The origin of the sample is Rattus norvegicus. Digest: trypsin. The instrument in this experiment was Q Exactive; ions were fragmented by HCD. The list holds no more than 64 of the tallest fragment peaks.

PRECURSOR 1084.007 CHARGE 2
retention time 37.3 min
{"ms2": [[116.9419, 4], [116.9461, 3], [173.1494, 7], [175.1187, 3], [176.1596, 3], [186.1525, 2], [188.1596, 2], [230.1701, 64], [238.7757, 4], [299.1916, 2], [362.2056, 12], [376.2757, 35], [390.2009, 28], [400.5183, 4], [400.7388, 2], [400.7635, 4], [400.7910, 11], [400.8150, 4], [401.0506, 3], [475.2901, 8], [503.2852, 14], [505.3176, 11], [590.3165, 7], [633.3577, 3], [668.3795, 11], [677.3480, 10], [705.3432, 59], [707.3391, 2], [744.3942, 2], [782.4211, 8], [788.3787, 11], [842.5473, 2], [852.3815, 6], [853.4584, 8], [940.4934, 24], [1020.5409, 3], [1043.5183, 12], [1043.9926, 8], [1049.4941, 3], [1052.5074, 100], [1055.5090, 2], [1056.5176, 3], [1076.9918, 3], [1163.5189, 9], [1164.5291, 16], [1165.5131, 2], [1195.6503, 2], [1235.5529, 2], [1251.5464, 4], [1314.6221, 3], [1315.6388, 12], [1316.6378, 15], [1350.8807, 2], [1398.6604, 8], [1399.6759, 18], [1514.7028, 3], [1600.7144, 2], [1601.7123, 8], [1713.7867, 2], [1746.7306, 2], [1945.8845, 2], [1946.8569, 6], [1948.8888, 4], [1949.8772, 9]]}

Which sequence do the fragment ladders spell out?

Precursor m/z 1084.007 at 2+ works out to 2165.999 Da neutral mass.

y ions: C-terminus first, starting mass water plus a proton (19.018):
y1 376.2757: +357.2579 = K(+229.16)
y2 505.3176: +129.0419 = E
y3 668.3795: +163.0619 = Y
y4 782.4211: +114.0416 = N
y5 853.4584: +71.0373 = A
y6 940.4934: +87.0350 = S
y? 1315.6388: +375.1454 = residues left unassigned
From the last y ion to the intact peptide (MH+): 851.37 = residues left unassigned

b ions read from the N-terminal end; the starting point is a proton (1.007):
b1 390.2009: +389.1936 = C(+57.02) with the terminal +229.16
b2 503.2852: +113.0843 = L/I
b3 590.3165: +87.0313 = S
b4 705.3432: +115.0267 = D
b5 852.3815: +147.0383 = M(+15.99)

Sequence with mass gaps: [+229.1629]-C[+57.0215]LSDM[+15.9949][375.1454]SANYEK[+229.1629]. L stands for leucine or isoleucine, which have the same mass.

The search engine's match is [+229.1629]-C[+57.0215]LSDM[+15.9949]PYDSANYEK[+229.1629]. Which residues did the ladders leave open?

The gap of 375.1454 is PYD, calculated 375.143.
Peptide mass: 2166.002 Da (calculated).

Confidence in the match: confident
Fragment annotation: 376.2757 -> y1 +K[+229.1629], 505.3176 -> y2 +E, 668.3795 -> y3 +Y, 782.4211 -> y4 +N, 853.4584 -> y5 +A, 940.4934 -> y6 +S, 1315.6388 -> y9 +PYD, 390.2009 -> b1 +[+229.1629]-C[+57.0215], 503.2852 -> b2 +L, 590.3165 -> b3 +S, 705.3432 -> b4 +D, 852.3815 -> b5 +M[+15.9949], 788.3787 -> b5-CH4SO, 1163.5189 -> b8-CH4SO, 362.2056 -> a1, 475.2901 -> a2, 677.3480 -> a4, 230.1701 -> cleaved tag, 1316.6378 -> y9 iso1